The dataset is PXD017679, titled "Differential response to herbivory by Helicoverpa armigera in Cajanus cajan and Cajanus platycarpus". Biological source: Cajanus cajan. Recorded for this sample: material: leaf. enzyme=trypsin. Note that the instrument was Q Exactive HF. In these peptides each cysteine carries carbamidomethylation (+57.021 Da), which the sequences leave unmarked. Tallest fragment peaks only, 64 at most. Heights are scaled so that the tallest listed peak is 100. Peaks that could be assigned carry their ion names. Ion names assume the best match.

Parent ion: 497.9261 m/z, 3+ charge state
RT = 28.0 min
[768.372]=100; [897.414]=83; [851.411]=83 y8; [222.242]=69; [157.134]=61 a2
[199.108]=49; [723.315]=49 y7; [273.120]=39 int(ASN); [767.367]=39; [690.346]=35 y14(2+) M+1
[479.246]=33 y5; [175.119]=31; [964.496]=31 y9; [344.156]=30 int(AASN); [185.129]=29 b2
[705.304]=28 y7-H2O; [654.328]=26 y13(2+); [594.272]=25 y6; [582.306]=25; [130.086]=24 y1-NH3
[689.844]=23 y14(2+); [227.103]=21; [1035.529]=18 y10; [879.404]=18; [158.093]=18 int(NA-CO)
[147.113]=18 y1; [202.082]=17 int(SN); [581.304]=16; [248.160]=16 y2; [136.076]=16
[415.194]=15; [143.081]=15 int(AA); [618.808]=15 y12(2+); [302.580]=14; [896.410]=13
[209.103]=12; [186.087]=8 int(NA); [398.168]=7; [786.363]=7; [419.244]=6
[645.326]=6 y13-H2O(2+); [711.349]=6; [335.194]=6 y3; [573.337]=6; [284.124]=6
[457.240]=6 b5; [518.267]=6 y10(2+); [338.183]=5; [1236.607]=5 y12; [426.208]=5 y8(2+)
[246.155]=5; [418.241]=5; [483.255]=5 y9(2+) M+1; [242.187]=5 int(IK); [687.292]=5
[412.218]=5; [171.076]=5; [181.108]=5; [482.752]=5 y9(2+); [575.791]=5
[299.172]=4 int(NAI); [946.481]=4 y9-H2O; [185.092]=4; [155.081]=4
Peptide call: IAASNAIKEDGSSTK
Confidence: very high, 99%
PTMs: none | Theoretical neutral mass: 1490.7577 Da | Precursor mass error: -0.8 ppm | Cleavages seen: 12 of 14 | Protein: Glycosyltransferase (KK1_048851, A0A151UHU4) | Position in protein: 438-452 | Protein's organism: Cajanus cajan